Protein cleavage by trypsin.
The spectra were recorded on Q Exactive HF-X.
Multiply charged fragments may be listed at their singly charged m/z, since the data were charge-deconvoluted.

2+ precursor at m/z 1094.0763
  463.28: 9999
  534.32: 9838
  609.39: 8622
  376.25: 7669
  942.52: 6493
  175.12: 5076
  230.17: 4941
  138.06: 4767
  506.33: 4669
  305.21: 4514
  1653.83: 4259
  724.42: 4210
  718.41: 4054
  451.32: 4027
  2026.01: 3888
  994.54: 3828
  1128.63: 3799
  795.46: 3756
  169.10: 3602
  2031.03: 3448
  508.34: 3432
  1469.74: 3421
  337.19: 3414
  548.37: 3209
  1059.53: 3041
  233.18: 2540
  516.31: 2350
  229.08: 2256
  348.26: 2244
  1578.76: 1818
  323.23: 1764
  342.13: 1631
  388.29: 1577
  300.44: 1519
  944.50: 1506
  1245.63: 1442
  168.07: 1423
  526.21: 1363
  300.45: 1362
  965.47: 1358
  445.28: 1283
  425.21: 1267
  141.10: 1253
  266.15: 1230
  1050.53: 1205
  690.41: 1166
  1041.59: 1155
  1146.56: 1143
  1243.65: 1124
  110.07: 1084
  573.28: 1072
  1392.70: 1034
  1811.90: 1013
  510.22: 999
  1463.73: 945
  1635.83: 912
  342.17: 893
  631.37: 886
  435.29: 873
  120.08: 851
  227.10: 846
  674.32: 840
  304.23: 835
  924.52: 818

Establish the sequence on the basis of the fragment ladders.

With m/z 1094.0763 and charge 2+, the precursor has a neutral mass of 2186.138 Da.

y ladder (C-terminus first), start = water + proton (19.018):
y1 451.32: +432.30 = K(+304.21)
y2 508.34: +57.02 = G
y3 609.39: +101.05 = T
y4 724.42: +115.03 = D
y5 795.46: +71.04 = A
y6 942.52: +147.06 = F
y7 1041.59: +99.07 = V
y8 1128.63: +87.04 = S
y9 1243.65: +115.02 = D
y11 1469.74: +226.09 = a gap that could be E + P
y13 1653.83: +184.09 = a gap that could be P + S
y15 1811.90: +158.07 = a gap that could be A + S, or G + T
Last y ion to MH+: 375.25 = A with the terminal +304.21

The b series is read from the N-terminus and starts from a proton (1.007):
b1 376.25: +375.24 = A with the terminal +304.21
b2 463.28: +87.03 = S
b3 534.32: +71.04 = A
b4 631.37: +97.05 = P
b5 718.41: +87.04 = S
b7 944.50: +226.09 = a gap that could be E + P
b8 1059.53: +115.03 = D
b9 1146.56: +87.03 = S
b10 1245.63: +99.07 = V
b11 1392.70: +147.07 = F
b12 1463.73: +71.03 = A
b13 1578.76: +115.03 = D
From the final b ion to the full peptide (MH+, water subtracted): 590.37 = a gap, not read here

Sequence with mass gaps: (+304.21)-ASAPS<gap 226.09>DSVFADTGK(+304.21).

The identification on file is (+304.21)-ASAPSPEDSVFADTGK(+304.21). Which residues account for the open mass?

226.09 = PE (calculated 226.095)
The whole peptide comes to 2186.135 Da, against 2186.138 measured.

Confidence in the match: confident
Explained peaks:
| m/z | ion |
|---|---|
| 120.08 | imm F |
| 141.10 | internal AP-CO |
| 169.10 | internal AP |
| 227.10 | internal PE |
| 305.21 | cleaved tag |
| 342.13 | internal PED |
| 348.26 | a1 |
| 376.25 | b1 |
| 435.29 | a2 |
| 445.28 | b2-H2O |
| 451.32 | y1 |
| 463.28 | b2 |
| 506.33 | a3 |
| 508.34 | y2 |
| 516.31 | b3-H2O |
| 526.21 | internal PSPED |
| 534.32 | b3 |
| 609.39 | y3 |
| 631.37 | b4 |
| 690.41 | a5 |
| 718.41 | b5 |
| 724.42 | y4 |
| 795.46 | y5 |
| 924.52 | y6-H2O |
| 942.52 | y6 |
| 944.50 | b7 |
| 1041.59 | y7 |
| 1059.53 | b8 |
| 1128.63 | y8 |
| 1146.56 | b9 |
| 1243.65 | y9 |
| 1245.63 | b10 |
| 1392.70 | b11 |
| 1463.73 | b12 |
| 1469.74 | y11 |
| 1578.76 | b13 |
| 1635.83 | y13-H2O |
| 1653.83 | y13 |
| 1811.90 | y15 |